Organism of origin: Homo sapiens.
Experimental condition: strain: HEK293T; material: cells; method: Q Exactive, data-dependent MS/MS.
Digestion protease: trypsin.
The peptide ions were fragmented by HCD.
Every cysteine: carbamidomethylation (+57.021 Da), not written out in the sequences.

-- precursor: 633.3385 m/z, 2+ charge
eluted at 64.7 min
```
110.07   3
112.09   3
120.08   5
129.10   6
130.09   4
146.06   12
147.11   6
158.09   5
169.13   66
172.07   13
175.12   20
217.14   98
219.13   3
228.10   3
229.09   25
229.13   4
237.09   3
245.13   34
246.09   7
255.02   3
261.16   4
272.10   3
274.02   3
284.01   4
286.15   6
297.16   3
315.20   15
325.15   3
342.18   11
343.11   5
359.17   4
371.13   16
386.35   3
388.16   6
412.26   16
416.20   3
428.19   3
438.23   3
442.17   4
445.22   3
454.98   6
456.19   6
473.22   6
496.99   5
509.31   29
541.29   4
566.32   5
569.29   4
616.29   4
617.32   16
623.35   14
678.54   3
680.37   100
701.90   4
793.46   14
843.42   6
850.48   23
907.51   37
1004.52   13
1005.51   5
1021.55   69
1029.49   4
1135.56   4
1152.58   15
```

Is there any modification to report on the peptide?
The answer is no.

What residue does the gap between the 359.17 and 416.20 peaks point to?
The two peaks differ by 57.03; this matches glycine (G), residue mass 57.02.

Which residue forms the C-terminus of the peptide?
The residue is lysine (K).

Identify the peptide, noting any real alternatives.
IMNGGIGGGPPPAK - 99%

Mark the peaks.
y1 = 147.11; y3 = 315.20; y4 = 412.26; y5 = 509.31; y6 = 566.32; y7 = 623.35; y8 = 680.37; y9 = 793.46; y10 = 850.48; y11 = 907.51; y12 = 1021.55; y13 = 1152.58; b2 = 245.13; b3 = 359.17; b4 = 416.20; b5 = 473.22; y1-H2O = 129.10; y1-NH3 = 130.09; y12-NH3 = 1004.52; y13-NH3 = 1135.56; b5-NH3 = 456.19; a2 = 217.14; a5 = 445.22; internal-NG = 172.07; internal-NGG = 229.09; internal-MN = 246.09; internal-NGGI = 342.18